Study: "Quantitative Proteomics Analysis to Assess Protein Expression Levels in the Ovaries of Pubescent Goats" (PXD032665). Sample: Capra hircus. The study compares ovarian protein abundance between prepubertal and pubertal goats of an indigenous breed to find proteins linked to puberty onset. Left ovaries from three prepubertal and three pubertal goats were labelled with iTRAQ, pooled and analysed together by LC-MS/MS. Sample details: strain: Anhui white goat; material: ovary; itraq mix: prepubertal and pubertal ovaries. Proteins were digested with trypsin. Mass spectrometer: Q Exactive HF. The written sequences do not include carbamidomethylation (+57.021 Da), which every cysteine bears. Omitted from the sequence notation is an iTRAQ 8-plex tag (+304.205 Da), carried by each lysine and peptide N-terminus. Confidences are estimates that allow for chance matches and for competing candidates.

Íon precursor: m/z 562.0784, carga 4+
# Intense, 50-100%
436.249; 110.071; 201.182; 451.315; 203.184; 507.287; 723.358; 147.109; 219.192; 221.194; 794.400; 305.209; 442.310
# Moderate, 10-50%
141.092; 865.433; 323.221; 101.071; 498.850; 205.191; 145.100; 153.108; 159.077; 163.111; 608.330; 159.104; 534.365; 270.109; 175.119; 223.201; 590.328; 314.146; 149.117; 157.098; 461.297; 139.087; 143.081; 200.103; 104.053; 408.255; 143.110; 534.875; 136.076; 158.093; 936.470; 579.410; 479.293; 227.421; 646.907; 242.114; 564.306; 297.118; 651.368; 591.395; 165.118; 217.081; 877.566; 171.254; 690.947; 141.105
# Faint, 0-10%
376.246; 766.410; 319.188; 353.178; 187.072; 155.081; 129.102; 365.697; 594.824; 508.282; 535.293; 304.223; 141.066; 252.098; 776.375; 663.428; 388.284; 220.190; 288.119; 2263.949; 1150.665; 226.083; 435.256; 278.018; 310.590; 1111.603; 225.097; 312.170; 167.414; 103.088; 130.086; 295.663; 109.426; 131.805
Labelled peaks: 436.249 = b1, 451.315 = y1, 507.287 = b2, 723.358 = b4, 794.400 = b5, 305.209 = intact tag, 442.310 = y2++, 865.433 = b6, 101.071 = Q immonium, 498.850 = y3++, 608.330 = b3, 534.365 = y4++, 270.109 = int(ATN[+0.9840]-H2O), 590.328 = b3-H2O, 314.146 = int(AQN), 104.053 = M immonium, 408.255 = a1, 936.470 = b7, 479.293 = a2, 646.907 = y6-NH3++, 591.395 = y5++, 690.947 = y7++, 776.375 = b5-H2O, 288.119 = int(ATN[+0.9840])
Shortlist:
#1 MATN[+0.9840]AAAQNAIKK	99%
Modifications: deamidation on N4
Chemical formula: C76[13C]21H169N26[15N]3O28S
Theoretical neutral mass: 2244.3028 Da
Mass error: -8.1 ppm
Intensity explained: 39%
Bond coverage: 12 of 12
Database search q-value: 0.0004
Stretches of unproven order: none